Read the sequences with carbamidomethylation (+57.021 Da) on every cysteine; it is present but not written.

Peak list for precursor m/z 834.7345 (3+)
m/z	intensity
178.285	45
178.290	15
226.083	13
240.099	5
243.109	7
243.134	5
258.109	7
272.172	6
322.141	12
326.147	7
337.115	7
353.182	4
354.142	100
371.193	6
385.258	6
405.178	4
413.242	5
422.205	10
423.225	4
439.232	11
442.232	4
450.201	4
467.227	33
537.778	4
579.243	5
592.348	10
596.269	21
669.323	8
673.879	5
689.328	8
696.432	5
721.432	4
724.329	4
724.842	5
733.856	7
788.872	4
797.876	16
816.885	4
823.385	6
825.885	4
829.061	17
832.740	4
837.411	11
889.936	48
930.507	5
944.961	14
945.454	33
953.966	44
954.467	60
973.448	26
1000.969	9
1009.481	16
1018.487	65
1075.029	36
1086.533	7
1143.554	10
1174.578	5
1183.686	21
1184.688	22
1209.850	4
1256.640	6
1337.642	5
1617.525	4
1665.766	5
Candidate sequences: {"(-17.03)-QNQLEQLAEQYDELKHEFEK": "very high"}
Chemical formula: C110H164N28O39; Monoisotopic mass: 2501.1710 Da; Error: +4.2 ppm; Share of listed intensity explained: 71%; Source protein: DNA-directed RNA polymerase subunit beta (rpoB, P0A8V4); Location: 1008-1027; Organism: Escherichia coli; Measured neutral mass: 2501.182 Da; Order not shown by the fragments: Q1-N2, E9-Q10, D12-E13, L14-K15, H16-E17, F18-K20
Explained peaks: {"423.225": "y3", "689.328": "y5", "930.507": "y7", "1174.578": "y9", "1337.642": "y10", "669.323": "y10^2", "797.876": "y12^2", "889.936": "y14^2", "953.966": "y15^2", "1018.487": "y16^2", "1075.029": "y17^2", "226.083": "b2", "354.142": "b3", "467.227": "b4", "596.269": "b5", "724.329": "b6", "837.411": "b7", "724.842": "y11-NH3^2", "788.872": "y12-H2O^2", "944.961": "y15-H2O^2", "945.454": "y15-NH3^2", "1009.481": "y16-H2O^2", "337.115": "b3-NH3", "450.201": "b4-NH3", "579.243": "b5-NH3", "326.147": "a3", "439.232": "a4", "829.061": "parent-NH3^3", "240.099": "internal EQ-H2O", "243.109": "internal NQ", "243.134": "internal LE", "258.109": "internal EQ", "353.182": "internal QLE-H2O", "371.193": "internal QLE", "442.232": "internal EQLA", "954.467": "y15^2 isotope"}

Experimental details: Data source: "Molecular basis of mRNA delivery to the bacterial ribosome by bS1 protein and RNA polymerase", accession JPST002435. This sample is of Escherichia coli origin. The sample: fraction: peptide SEC fraction 10. The protein sample was treated with trypsin for digestion. Which instrument and fragmentation? Orbitrap Fusion Lumos and HCD.